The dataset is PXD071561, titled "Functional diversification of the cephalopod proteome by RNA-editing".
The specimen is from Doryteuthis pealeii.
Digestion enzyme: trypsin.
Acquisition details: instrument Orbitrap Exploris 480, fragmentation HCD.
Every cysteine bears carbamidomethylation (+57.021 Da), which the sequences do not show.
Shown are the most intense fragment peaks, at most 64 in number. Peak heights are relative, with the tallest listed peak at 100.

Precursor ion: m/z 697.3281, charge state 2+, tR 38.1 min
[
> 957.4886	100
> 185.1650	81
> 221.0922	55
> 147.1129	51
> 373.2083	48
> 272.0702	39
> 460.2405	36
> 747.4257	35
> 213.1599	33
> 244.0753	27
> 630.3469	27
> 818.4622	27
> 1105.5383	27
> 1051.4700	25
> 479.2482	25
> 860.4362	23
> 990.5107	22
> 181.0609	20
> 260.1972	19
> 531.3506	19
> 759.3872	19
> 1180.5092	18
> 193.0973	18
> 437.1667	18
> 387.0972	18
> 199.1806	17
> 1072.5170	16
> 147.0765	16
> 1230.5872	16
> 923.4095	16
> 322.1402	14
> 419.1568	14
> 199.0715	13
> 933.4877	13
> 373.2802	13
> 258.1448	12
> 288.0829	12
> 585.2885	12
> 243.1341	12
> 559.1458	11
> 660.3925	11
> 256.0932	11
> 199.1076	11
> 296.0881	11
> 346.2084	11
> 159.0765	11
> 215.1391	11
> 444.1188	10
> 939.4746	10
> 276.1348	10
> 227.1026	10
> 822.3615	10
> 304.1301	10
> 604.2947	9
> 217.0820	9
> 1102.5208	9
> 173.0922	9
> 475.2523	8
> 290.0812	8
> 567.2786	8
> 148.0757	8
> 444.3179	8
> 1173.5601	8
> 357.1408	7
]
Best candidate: YGTDPTQ(deam)GLSPEK, near certain
Modifications: deamidation on Q7
Molecular formula: C60H92N14O24
Explained intensity: 46%
Bond coverage: 10 of 12
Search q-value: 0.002
Protein match: Sodium/potassium-transporting ATPase subunit alpha (A4LAB2)
Neutral mass: 1392.642 Da
Explained peaks:
ion	m/z
y1	147.11
internal GT	159.08
a2	193.10
internal TD-H2O	199.07
internal PT	199.11
internal TD	217.08
b2	221.09
internal PE	227.10
y2-H2O	258.14
b3-H2O	304.13
b3	322.14
y3	373.21
b4-H2O	419.16
b4	437.17
y4	460.24
y9(2+)	479.25
internal PTQ(deam)GLS	585.29
y6	630.35
y7	759.39
y8	860.44
y9-H2O	939.47
y9	957.49
y10	1072.52
y11	1173.56
y12	1230.59